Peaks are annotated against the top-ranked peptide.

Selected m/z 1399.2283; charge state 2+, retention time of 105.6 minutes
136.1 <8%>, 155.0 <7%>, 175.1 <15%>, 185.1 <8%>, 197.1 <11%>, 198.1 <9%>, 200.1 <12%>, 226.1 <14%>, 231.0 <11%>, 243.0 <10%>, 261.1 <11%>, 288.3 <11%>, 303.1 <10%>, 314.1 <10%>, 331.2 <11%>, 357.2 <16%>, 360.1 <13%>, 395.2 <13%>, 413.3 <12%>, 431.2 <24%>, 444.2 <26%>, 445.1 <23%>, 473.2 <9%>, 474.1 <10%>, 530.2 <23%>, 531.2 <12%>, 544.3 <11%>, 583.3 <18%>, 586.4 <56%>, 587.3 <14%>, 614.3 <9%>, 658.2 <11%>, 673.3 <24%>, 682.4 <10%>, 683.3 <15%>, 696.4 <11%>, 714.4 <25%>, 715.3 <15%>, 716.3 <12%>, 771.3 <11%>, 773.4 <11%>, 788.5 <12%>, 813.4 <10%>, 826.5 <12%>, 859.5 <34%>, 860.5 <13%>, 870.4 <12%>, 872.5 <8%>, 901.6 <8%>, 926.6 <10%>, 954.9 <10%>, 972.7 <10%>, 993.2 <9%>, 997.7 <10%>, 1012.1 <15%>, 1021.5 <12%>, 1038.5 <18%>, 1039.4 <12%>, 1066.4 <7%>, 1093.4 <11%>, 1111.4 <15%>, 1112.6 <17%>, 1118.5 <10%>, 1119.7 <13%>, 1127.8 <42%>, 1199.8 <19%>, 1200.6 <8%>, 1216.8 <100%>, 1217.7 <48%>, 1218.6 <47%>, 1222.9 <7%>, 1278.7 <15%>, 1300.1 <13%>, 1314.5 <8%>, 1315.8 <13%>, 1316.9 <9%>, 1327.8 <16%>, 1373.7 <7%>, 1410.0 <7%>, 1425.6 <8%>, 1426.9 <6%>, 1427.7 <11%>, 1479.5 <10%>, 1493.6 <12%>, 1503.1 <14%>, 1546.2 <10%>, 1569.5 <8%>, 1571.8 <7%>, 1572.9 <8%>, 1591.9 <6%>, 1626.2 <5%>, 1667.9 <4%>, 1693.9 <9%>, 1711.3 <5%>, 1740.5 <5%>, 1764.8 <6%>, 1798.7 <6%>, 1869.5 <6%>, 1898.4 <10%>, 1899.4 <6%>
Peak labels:
175.1	y1 +R
331.2	y3 +GV
444.2	y4 +I
673.3	y7 +GGD
859.5	y9 +SV
972.7	y10 +L
1119.7	y11 +F
1216.8	y12 +P
1315.8	y13 +V
1571.8	y15 +QQ
1127.8	y22++
231.0	b2 +VM
360.1	b3 +E
473.2	b4 +L
544.3	b5 +A
314.1	y3-NH3
1426.9	y14-NH3
872.5	a9
860.5	y9 13C
1217.7	y12 13C
1316.9	y13 13C
1572.9	y15 13C
What it could be:
* VMELAPAGMPTQQQVPFLSVGGDIGVR (near certain, 99%)
Elemental formula: C123H201N33O37S2
Explained intensity: 31%
Bonds covered: 14 of 26
Organism: Homo sapiens
Precursor neutral mass: 2796.442 Da
Order not fixed by the main ion series: V1-M2, P6-Q12, S19-V20, G21-D23, G25-V26

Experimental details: Sample origin: Homo sapiens. The sample: strain: HEK; material: cell lysate; extract: GFP-Trap immunoprecipitation, on-bead trypsin/LysC digest; time: 2 days after transfection. Protein cleavage by trypsin. Measured on Orbitrap Fusion (HCD). Low-resolution MS/MS; allow 0.5 m/z on fragment masses.